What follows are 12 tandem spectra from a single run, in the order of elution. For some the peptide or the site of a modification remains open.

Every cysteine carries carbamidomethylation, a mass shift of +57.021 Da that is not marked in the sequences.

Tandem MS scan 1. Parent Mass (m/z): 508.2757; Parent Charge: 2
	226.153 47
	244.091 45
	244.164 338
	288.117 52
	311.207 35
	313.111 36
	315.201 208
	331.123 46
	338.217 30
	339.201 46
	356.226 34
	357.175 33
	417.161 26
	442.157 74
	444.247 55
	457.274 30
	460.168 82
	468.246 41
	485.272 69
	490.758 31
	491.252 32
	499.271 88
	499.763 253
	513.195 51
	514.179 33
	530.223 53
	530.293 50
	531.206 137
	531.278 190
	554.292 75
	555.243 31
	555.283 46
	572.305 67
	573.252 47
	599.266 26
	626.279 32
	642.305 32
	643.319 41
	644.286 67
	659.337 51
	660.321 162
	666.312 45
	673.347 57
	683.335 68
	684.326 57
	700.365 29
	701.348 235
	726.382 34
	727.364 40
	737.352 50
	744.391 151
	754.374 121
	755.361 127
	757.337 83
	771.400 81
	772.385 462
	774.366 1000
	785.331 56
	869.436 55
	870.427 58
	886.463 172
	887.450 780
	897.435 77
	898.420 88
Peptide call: KLNESQ(+0.98)APK - 99%
Chemical formula: C43H74N12O16
Precursor mass error: +2.2 ppm
Matched intensity: 76%
Species: Staphylococcus aureus
Residues whose order the peaks leave open: none
Annotated peaks: y2 (244.164), y3 (315.201), y4 (444.247), y5 (531.278), y6 (660.321), y7 (774.366), y8 (887.450), b3 (356.226), b4 (485.272), b5 (572.305), b6 (701.348), b7 (772.385), b8 (869.436), y2-18 (226.153), y6-18 (642.305), y7-17 (757.337), y8-17 (870.427), b3-18 (338.217), b3-17 (339.201), b4-17 (468.246), b5-18 (554.292), b5-17 (555.283), b6-18 (683.335), b6-17 (684.326), b7-18 (754.374), b7-17 (755.361), a4 (457.274), a7 (744.391), prec-18(2+) (499.271), prec-17(2+) (499.763), internal NE (244.091), internal NES (331.123), internal LNE (357.175), internal ESQ(+0.98)A (417.161), internal NESQ(+0.98) (460.168)

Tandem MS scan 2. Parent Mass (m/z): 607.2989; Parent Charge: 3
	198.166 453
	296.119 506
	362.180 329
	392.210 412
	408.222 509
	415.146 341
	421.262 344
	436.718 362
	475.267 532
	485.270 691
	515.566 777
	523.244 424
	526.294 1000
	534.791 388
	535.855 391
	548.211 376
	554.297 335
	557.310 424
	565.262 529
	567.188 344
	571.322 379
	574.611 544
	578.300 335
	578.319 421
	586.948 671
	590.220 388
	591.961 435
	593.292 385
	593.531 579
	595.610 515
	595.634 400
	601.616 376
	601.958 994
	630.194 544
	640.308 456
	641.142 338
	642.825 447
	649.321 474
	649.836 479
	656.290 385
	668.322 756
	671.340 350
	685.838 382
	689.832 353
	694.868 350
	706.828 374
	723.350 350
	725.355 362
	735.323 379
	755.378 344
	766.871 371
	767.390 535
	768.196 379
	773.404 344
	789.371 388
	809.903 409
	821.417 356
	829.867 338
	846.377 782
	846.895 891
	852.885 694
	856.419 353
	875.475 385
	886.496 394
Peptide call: no peptide assigned

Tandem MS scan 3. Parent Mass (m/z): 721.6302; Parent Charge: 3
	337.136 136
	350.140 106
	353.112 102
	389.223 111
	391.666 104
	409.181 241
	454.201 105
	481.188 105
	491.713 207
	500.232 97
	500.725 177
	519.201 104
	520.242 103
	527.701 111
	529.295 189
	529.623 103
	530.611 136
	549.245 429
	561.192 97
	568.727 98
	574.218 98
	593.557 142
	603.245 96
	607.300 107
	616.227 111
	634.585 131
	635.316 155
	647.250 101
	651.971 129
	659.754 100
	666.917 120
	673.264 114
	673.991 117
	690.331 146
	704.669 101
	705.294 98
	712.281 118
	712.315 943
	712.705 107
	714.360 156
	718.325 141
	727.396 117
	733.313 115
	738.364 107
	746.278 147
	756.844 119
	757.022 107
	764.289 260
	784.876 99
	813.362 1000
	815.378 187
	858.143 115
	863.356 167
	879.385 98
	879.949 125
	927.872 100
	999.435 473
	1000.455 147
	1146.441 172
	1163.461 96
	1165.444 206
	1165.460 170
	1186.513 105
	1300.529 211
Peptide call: QYANDN(+0.98)GVDGEWTYDDATK - 60%; alternatively Q(+0.98)YANDNGVDGEWTYDDATK - 25%; alternatively QYAN(+0.98)DNGVDGEWTYDDATK - 5%; alternatively something unlisted - 10%
Species: Streptococcus sp.
Annotated peaks (best match): y5 (549.245), y6 (712.315), y7 (813.362), y8 (999.435), y8(2+) (500.232), y11 (1300.529), b7 (764.289), b8 (863.356), y8-17(2+) (491.713), y17-17(2+) (927.872), b5-18 (574.218), b7-18 (746.278), b11-18 (1146.441)

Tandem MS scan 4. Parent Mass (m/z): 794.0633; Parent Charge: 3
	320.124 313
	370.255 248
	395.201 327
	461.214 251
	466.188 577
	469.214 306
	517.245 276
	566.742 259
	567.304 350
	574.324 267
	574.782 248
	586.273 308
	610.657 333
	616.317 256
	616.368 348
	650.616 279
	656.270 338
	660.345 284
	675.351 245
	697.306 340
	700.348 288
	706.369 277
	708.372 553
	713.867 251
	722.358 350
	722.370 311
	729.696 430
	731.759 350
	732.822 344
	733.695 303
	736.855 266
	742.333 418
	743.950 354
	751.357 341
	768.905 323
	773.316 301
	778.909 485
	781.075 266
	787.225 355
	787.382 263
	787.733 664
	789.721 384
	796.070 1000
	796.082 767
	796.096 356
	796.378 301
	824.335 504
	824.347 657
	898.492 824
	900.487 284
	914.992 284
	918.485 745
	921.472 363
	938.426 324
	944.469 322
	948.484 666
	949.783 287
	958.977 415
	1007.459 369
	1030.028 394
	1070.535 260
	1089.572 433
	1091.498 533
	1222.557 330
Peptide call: VVAVREPM(+15.99)PYGDLIEQTCMR - 35%; alternatively VVAVREP(+15.99)MPYGDLIEQTCMR - 5%; alternatively something unlisted - 60%
Annotated peaks (best match): y3 (466.188), y6 (824.335), y7(2+) (469.214), y10 (1222.557), y18(2+) (1091.498), b8 (898.492), b13(2+) (722.370), b14(2+) (778.909), y8-17(2+) (517.245), y12-18(2+) (732.822), b13-17(2+) (713.867)

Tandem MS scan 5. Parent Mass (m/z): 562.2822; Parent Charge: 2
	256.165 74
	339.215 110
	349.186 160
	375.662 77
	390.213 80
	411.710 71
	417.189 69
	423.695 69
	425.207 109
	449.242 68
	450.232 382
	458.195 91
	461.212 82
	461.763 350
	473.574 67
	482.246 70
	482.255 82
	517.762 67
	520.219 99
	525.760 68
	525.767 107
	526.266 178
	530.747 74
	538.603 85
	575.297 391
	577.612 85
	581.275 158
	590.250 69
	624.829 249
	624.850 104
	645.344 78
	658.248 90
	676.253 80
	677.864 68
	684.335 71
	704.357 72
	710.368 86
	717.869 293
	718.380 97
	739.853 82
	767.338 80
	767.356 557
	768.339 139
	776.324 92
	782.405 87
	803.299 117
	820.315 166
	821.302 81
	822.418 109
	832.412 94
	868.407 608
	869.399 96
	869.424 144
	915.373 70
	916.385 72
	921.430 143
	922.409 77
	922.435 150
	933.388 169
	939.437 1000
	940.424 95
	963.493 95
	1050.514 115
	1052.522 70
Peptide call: ALATWMTW(+15.99)K - 75%; alternatively something unlisted - 25%
Annotated peaks: y2 (349.186), y3 (450.232), y4 (581.275), y5 (767.356), y6 (868.407), y7 (939.437), y8 (1052.522), b3 (256.165), y7-18 (921.430), y7-17 (922.409), y7-18(2+) (461.212), y8-18(2+) (517.762), internal TWMT (520.219), y7-18 isotope (922.435)

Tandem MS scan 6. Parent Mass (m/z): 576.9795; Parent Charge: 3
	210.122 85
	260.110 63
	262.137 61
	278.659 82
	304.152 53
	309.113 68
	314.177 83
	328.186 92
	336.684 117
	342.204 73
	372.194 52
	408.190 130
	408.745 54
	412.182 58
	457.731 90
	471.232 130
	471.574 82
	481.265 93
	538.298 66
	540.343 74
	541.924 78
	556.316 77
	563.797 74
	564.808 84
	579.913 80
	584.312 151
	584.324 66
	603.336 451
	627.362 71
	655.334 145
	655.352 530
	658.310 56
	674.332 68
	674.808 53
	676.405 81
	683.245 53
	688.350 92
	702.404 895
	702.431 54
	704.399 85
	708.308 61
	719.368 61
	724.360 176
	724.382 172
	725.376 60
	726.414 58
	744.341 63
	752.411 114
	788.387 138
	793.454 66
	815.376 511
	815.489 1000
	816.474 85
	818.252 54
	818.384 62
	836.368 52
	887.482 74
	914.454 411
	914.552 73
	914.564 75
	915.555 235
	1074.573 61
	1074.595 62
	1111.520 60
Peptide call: GREAGLACVIVEVIDK - 99%
Chemical formula: C74H129N21O24S
Precursor mass error: -4.2 ppm
Matched intensity: 57%
Species: Candidatus Lokiarchaeum
Residues whose order the peaks leave open: G1-G5, E12-I14, D15-K16
Annotated peaks: y2 (262.137), y5 (603.336), y6 (702.404), y7 (815.489), y8 (914.552), y9 (1074.595), b5 (471.232), b6 (584.312), b7 (655.352), b7(2+) (328.186), b8 (815.376), b8(2+) (408.190), b9 (914.454), b9(2+) (457.731), b11(2+) (563.797), y10-17(2+) (564.808), a7 (627.362), internal IVE (342.204)

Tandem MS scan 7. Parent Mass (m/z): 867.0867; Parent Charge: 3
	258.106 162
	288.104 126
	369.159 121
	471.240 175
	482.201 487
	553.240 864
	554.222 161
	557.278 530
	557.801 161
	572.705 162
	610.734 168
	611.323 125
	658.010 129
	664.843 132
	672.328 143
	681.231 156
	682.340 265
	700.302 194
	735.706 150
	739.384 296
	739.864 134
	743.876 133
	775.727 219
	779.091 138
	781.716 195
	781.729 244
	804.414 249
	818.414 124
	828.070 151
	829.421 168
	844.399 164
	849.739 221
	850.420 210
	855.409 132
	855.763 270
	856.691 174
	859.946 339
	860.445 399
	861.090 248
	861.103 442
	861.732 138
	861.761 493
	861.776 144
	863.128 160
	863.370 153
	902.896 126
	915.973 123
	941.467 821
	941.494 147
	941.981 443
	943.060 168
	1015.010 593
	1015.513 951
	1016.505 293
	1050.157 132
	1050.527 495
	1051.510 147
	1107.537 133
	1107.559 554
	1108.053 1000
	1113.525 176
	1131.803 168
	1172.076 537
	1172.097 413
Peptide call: EQQNAFYEILHLPNLNEEQRN - 90%
Chemical formula: C113H171N33O38
Precursor mass error: -3.1 ppm
Matched intensity: 49%
Species: Staphylococcus aureus
Residues whose order the peaks leave open: E1-Q2, E8-L10, H11-L12, P13-N21
Annotated peaks: y9 (1113.525), y9(2+) (557.278), y11(2+) (682.340), y14(2+) (859.946), y15(2+) (941.467), y16(2+) (1015.010), y17(2+) (1050.527), y18(2+) (1107.559), b2 (258.106), b12(2+) (743.876), b4-18 (482.201), b5-18 (553.240), b5-17 (554.222), b6-18 (700.302), b7-18 (863.370), prec-18(3+) (861.090), y14(2+) isotope (860.445), y16(2+) isotope (1015.513), y18(2+) isotope (1108.053)

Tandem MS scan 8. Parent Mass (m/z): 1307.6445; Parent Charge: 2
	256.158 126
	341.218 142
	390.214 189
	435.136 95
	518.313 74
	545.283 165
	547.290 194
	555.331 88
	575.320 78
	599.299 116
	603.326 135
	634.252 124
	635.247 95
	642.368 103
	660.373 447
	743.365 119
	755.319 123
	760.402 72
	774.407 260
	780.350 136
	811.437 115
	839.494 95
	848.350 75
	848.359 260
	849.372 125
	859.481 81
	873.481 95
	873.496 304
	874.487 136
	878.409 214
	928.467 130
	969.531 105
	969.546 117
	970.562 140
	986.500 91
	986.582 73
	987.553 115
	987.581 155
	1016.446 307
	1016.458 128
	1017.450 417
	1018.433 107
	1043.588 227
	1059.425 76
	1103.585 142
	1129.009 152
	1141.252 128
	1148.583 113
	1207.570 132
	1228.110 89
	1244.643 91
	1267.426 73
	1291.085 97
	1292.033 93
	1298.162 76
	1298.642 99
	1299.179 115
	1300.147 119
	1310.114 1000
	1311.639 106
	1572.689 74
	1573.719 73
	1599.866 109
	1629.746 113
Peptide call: FTANIINVIGPETDIPAPDMN(+0.98)TGGR - 85%; alternatively something unlisted - 15%
Chemical formula: C113H180N30O39S
Precursor mass error: -0.0 ppm
Matched intensity: 26%
Species: Candidatus Lokiarchaeum
Residues whose order the peaks leave open: F1-I5, P11-I15, P16-A17, P18-N21, T22-R25
Annotated peaks: y4 (390.214), y8 (848.359), y10 (1016.446), b5 (547.290), b6 (660.373), b7 (774.407), b8 (873.481), b9 (986.582), b10 (1043.588), b6-18 (642.368), b9-17 (969.546), prec-18(2+) (1298.642), internal NII (341.218)

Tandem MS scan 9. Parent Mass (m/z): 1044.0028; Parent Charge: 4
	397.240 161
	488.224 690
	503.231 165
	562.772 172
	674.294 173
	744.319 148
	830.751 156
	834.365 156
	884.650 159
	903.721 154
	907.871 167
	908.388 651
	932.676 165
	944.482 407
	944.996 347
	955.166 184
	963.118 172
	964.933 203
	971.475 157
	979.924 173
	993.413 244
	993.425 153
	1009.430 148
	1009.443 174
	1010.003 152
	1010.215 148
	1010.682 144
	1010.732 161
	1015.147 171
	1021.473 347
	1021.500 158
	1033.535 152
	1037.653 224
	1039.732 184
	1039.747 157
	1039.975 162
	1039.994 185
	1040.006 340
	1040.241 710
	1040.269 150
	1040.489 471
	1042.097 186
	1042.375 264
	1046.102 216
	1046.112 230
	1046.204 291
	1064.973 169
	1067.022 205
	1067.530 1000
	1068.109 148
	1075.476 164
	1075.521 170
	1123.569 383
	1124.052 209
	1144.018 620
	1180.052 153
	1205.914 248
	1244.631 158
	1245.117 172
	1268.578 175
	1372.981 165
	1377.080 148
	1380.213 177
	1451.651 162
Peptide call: no reliable match

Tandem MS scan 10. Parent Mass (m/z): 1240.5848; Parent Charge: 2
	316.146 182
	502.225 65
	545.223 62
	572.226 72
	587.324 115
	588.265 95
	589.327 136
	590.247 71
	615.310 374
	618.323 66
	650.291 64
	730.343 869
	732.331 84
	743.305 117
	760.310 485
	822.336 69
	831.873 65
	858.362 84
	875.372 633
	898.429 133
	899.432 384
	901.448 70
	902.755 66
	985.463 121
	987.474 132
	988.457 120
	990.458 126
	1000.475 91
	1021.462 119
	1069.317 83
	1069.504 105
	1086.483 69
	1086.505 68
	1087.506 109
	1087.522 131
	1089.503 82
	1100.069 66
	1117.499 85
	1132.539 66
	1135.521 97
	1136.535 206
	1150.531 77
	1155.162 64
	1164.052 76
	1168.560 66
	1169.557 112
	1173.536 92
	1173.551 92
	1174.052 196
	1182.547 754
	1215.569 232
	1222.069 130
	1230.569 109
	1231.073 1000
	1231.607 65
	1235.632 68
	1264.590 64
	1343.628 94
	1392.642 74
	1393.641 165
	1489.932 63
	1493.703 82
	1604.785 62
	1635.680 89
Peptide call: ADLLNSDEEKEVAMDTMIDIAR via the M+1 peak - 40%; alternatively something unlisted - 60%
Annotated peaks: y10 (1136.535), y11 (1235.632), b12 (1343.628), b20(2+) (1117.499), y14-17 (1604.785), prec-18(2+) (1231.073)

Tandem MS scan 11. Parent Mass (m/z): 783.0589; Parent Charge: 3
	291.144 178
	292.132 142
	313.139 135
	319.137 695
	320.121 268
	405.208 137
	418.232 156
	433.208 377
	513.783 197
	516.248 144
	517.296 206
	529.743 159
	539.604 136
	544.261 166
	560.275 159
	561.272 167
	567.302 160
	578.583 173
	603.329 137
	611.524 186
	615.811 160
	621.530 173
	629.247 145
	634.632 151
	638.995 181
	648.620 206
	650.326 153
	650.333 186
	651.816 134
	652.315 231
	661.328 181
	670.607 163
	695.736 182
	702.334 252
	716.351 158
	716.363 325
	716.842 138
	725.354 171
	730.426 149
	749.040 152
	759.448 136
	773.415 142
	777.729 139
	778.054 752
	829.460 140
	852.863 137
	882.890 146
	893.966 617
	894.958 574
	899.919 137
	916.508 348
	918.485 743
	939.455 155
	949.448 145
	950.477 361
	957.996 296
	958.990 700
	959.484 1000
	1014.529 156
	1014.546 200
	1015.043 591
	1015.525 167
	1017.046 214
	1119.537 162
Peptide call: N(+0.98)GFIQSLKDDPSQSANLLAEAK - 65%; alternatively something unlisted - 35%
Annotated peaks: y4 (418.232), y9 (916.508), y17(2+) (893.966), y18(2+) (957.996), y19(2+) (1014.529), b3 (320.121), b4 (433.208), b5 (561.272), b10 (1119.537), b10(2+) (560.275), b12(2+) (652.315), b13(2+) (716.351), y10-18(2+) (513.783), b17-18(2+) (899.919), a3 (292.132)

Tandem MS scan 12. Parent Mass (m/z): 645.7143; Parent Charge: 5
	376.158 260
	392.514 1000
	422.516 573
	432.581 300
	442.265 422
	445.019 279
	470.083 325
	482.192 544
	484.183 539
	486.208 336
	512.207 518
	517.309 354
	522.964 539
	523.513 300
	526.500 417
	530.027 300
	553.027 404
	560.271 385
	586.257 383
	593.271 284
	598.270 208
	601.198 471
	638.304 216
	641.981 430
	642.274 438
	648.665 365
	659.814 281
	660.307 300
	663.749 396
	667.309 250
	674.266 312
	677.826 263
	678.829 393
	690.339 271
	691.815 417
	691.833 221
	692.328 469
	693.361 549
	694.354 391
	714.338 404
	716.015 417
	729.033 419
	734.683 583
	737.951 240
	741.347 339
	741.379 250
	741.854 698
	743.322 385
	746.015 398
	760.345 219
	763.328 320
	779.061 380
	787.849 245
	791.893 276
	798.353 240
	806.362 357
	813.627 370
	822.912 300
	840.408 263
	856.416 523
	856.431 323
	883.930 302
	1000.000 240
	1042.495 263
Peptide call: RHNMKPEECTVVVQGFGNVGQYTCLTAK via the M+1 peak - 65%; alternatively RHNMKPEECTVVVQGFGNVGQ(+0.98)YTCLTAK - 5%; alternatively something unlisted - 30%
Annotated peaks (best match): y6 (693.361), y7 (856.431), b10(2+) (642.274), b11(2+) (691.815), b12(2+) (741.347), b16(3+) (638.304), b18(2+) (1042.495), b12(2+) isotope (741.854)

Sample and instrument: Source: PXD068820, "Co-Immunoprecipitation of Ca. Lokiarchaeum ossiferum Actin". The specimen is from Candidatus Lokiarchaeum ossiferum. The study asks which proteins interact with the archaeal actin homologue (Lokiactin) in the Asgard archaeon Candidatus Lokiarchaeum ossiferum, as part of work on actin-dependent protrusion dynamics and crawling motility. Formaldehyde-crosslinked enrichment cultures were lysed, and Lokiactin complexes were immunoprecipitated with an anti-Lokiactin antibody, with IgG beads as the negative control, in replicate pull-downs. Sample conditions: material: formaldehyde-crosslinked cell lysate; treatment: IgG beads (control); extract: immunoprecipitation, on-bead digest. Digestion enzyme: trypsin. Instrument = timsTOF HT.